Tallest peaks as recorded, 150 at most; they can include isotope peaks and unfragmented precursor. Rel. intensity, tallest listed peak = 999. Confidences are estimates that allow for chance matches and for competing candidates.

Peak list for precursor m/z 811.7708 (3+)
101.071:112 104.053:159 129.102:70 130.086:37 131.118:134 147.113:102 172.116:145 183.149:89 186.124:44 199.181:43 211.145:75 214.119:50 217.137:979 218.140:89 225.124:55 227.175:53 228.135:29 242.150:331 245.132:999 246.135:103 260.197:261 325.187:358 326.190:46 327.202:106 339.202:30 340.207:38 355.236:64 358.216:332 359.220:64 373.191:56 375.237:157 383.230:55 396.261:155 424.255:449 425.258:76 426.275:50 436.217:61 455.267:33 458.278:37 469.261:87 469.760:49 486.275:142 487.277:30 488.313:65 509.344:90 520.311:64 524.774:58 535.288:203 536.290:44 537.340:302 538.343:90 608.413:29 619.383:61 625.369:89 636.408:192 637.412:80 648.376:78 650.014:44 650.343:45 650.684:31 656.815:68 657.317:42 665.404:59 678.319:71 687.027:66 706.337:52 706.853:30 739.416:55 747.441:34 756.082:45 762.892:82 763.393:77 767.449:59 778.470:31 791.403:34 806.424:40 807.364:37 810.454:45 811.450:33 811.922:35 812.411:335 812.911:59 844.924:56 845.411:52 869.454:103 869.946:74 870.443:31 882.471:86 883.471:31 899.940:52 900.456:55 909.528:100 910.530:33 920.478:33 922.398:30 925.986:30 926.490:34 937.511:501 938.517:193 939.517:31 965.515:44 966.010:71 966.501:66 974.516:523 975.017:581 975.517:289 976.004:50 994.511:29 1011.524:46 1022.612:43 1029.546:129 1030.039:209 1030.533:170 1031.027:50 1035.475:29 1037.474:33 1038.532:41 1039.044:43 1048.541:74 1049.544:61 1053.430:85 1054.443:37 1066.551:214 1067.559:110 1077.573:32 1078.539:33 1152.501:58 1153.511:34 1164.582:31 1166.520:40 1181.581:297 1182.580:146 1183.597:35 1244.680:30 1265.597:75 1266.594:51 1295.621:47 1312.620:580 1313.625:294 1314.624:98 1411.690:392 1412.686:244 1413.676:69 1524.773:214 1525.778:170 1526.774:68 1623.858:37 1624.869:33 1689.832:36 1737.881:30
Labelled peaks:
  101.07 imm Q
  104.05 imm M
  129.10 y1-18
  130.09 y1-17
  147.11 y1
  183.15 int. PL-28
  186.12 int. NV-28
  199.18 int. LL-28
  211.15 int. PL
  214.12 int. NV
  217.14 a2
  218.14 a2 iso1
  227.18 int. LL
  228.14 int. LN
  242.15 int. LQ
  245.13 b2
  246.14 b2 iso1
  260.20 y2
  325.19 int. PLN
  326.19 int. PLN iso1
  327.20 int. LNV
  339.20 int. LQP
  340.21 b3-18
  355.24 int. LLQ
  358.22 b3
  359.22 b3 iso1
  424.26 int. PLNV
  425.26 int. PLNV iso1
  426.28 int. NVLV
  458.28 a4
  469.26 y8^2
  469.76 y8^2 iso1
  486.28 b4
  487.28 b4 iso1
  488.31 y4
  524.77 y9-18^2
  537.34 int. PLNVL
  538.34 int. PLNVL iso1
  625.37 y5
  636.41 int. PLNVLV
  637.41 int. PLNVLV iso1
  656.82 y11^2
  657.32 y11^2 iso1
  678.32 int. PTNHLD
  739.42 y6
  762.89 y13^2
  763.39 y13^2 iso1
  869.45 y15^2
  909.53 b8
  910.53 b8 iso1
  920.48 y8-17
  925.99 y16^2
  926.49 y16^2 iso1
  937.51 y8
  938.52 y8 iso1
  939.52 y8 iso2
  965.52 y17-18^2
  966.01 y17-17^2
  974.52 y17^2
  975.02 y17^2 iso1
  975.52 y17^2 iso2
  1022.61 b9
  1029.55 y18-18^2
  1030.04 b18^2
  1030.53 b18^2 iso1
  1031.03 b18^2 iso2
  1048.54 y9-18
  1049.54 y9-18 iso1
  1066.55 y9
  1067.56 y9 iso1
  1078.54 b19-18^2
  1181.58 y10
  1182.58 y10 iso1
  1312.62 y11
  1313.63 y11 iso1
  1314.62 y11 iso2
  1411.69 y12
  1412.69 y12 iso1
  1524.77 y13
  1525.78 y13 iso1
  1526.77 y13 iso2
  1623.86 y14
  1624.87 y14 iso1
  1737.88 y15
Potential peptides: {"MLLQPLNVLVMDEPTNHLDIK": "99%"}
Chemical formula: C108H181N27O32S2
Precursor error: +4.0 ppm
Matched intensity: 77%
Bond coverage: 18 of 20
Protein match: Probable ATP-binding protein YbiT (Celly_0753, F0RCA8)

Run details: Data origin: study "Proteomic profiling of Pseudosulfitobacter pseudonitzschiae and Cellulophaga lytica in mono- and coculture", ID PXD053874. The study's record names Cellulophaga lytica and Pseudosulfitobacter pseudonitzschiae. Experimental condition: material: cells from agar colonies; medium: RMAR agar (1.2% agar). Digest: trypsin. Measured on Orbitrap Exploris 480 (HCD).